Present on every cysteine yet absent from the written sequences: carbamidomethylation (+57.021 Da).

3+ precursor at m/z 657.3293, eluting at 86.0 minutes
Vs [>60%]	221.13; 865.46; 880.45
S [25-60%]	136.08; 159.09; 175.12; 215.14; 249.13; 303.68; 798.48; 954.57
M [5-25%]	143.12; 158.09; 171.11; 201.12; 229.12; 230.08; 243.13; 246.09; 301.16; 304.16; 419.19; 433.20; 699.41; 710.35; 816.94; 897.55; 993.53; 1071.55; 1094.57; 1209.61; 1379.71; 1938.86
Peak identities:
y1 +R	175.12
y3 +ED	419.19
y5 +YK	710.35
y7 +GI	880.45
y8 +I	993.53
y9 +T	1094.57
y10 +D	1209.61
y12 +GL	1379.71
b2 +TF	249.13
y1-NH3	158.09
a2	221.13
int(LG-CO)	143.12
int(LG)	171.11
int(DL-CO)	201.12
int(TI)	215.14
int(DL)	229.12
int(ND)	230.08
immonium Y	136.08
Candidate: TFNDLGLDTIGIYKEDR (fairly confident, 90%)
PTMs: none; Formula: C87H136N22O30; Bonds covered: 9 of 16

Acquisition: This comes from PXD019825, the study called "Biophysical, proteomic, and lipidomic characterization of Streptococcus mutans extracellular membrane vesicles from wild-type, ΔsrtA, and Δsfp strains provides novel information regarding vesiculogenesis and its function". The specimen is from Streptococcus mutans serotype C. Experimental condition: material: cytoplasmic membrane; medium: Terleckyj defined medium; genotype: wild type. Proteolysis was carried out with trypsin. Data acquired on Q Exactive HF.